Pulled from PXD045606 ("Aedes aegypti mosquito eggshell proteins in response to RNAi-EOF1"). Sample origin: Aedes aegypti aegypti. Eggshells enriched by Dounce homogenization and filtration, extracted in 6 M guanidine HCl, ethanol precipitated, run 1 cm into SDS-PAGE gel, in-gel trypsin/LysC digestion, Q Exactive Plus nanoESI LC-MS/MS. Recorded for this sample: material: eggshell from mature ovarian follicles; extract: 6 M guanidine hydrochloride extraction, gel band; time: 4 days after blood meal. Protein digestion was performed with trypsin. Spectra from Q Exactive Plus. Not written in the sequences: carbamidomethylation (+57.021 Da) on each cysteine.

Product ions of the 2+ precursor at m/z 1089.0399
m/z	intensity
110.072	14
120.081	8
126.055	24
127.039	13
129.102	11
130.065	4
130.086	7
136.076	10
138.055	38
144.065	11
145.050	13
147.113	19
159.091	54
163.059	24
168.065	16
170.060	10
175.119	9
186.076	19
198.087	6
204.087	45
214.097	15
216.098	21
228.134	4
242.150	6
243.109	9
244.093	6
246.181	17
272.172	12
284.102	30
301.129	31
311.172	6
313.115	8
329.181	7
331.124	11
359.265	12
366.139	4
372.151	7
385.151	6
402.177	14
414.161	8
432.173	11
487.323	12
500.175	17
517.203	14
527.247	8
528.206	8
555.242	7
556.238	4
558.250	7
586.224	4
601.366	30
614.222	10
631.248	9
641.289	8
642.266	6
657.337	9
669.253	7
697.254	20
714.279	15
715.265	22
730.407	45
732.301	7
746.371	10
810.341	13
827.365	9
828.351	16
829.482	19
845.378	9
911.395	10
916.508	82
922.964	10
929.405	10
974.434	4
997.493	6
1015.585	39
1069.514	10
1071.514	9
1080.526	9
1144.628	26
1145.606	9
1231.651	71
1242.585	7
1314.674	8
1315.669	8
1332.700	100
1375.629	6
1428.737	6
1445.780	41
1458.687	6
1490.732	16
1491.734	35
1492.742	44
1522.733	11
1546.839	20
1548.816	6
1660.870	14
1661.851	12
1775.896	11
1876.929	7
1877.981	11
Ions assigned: y1-18 = 129.10 | y1-17 = 130.09 | y1 = 147.11 | Imm-W = 159.09 | int(NT-18) = 198.09 | int(NT) = 216.10 | int(QL) = 242.15 | int(NQ) = 243.11 | int(EN) = 244.09 | y2 = 246.18 | b2-17 = 284.10 | b2 = 301.13 | int(NTL-18) = 311.17 | int(NTD-18) = 313.12 | int(NTL) = 329.18 | int(NTD) = 331.12 | y3 = 359.27 | int(ENQ) = 372.15 | b3-17 = 385.15 | b3 = 402.18 | int(TDNT) = 432.17 | y4 = 487.32 | b4-17 = 500.18 | b4 = 517.20 | y5 = 601.37 | b5-17 = 614.22 | b5 = 631.25 | b6-18 = 714.28 | b6-17 = 715.27 | y6 = 730.41 | b6 = 732.30 | b7-18 = 827.37 | b7-17 = 828.35 | y7 = 829.48 | b7 = 845.38 | y8 = 916.51 | b8-17 = 929.41 | y9 = 1015.59 | p-17(2+) = 1080.53 | y10 = 1144.63 | y11 = 1231.65 | y12-17 = 1315.67 | y12 = 1332.70 | y13 = 1445.78 | y14 = 1546.84 | y15 = 1660.87 | y16 = 1775.90
Sequences that fit:
* WNTDNTLTSEVSVENQLVK (prob. 99%)
Calculated monoisotopic mass: 2176.0648 Da
Error: +0.2 ppm
Protein match: AAEL001872-PA (AaeL_AAEL001872, Q17K02)
Protein's organism: Aedes aegypti
Residues the ladder does not order: W1-N2